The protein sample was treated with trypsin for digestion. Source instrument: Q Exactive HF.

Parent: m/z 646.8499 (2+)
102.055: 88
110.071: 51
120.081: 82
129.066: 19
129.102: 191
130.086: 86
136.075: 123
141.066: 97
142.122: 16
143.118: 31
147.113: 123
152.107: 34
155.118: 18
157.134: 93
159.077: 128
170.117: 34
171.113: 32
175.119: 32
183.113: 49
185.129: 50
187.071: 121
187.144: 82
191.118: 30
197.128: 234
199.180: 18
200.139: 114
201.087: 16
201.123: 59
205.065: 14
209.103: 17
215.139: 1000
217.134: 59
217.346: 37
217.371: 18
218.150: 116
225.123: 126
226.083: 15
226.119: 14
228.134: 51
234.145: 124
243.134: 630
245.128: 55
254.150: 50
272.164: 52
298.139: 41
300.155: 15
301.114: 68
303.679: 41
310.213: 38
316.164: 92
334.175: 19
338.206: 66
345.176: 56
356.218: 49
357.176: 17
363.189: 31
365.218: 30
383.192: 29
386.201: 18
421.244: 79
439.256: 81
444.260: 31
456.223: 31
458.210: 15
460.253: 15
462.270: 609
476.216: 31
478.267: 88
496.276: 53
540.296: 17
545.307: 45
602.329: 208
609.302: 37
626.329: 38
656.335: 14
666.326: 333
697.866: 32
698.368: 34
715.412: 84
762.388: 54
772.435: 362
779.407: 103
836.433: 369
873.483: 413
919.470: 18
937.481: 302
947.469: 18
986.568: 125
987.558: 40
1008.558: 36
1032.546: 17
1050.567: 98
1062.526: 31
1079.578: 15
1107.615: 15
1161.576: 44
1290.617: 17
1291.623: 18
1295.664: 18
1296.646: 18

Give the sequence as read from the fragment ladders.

The precursor sits at m/z 646.8499 with charge 2+, so the neutral mass is 1291.685 Da.

The y series is read from the C-terminus and starts from water plus a proton (19.018):
y1 147.113: +128.095 = K
y2 218.150: +71.037 = A
y3 365.218: +147.068 = F
y4 462.270: +97.052 = P
y5 609.302: +147.032 = M(+15.99)
y6 666.326: +57.024 = G
y7 779.407: +113.081 = L/I
y8 836.433: +57.026 = G
y9 937.481: +101.048 = T
y10 1050.567: +113.086 = L/I
From the final y ion to the full peptide (MH+): 242.13 = possibly E + L/I, or K + N

Here is the b series, read from the N-terminus and starting from a proton (1.007):
b2 243.134: +242.127 = possibly E + L/I, or K + N
b3 356.218: +113.084 = L/I

Partial sequence: [242.127 Da]LTGLGM[Oxidation]PFAK. Mass does not tell L from I, so L stands for either.

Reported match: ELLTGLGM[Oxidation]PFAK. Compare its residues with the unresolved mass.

242.127 = EL (calculated 242.127)
The whole peptide comes to 1291.685 Da, against 1291.685 measured.

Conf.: 0.99
Marked peaks: y1 at 147.113; y2 at 218.150; y3 at 365.218; y4 at 462.270; y5 at 609.302; y6 at 666.326; y7 at 779.407; y8 at 836.433; y9 at 937.481; y10 at 1050.567; b2 at 243.134; b3 at 356.218; y1-H2O at 129.102; y1-NH3 at 130.086; y2-H2O at 200.139; y2-NH3 at 201.123; y4-H2O at 444.260; y5-CH4SO at 545.307; y6-CH4SO at 602.329; y7-CH4SO at 715.412; y7-NH3 at 762.388; y8-CH4SO at 772.435; y9-CH4SO at 873.483; y9-H2O at 919.470; y10-CH4SO at 986.568; y10-H2O at 1032.546; b2-H2O at 225.123; b3-H2O at 338.206; b4-H2O at 439.256; b5-H2O at 496.276; a1 at 102.055; a2 at 215.139; int TG-H2O at 141.066; int GL-CO at 143.118; int TG at 159.077; int GL at 171.113; int GM[Oxidation] at 205.065; int PF-CO at 217.134; int GLG at 228.134; int PF at 245.128; int PFA at 316.164; F immonium at 120.081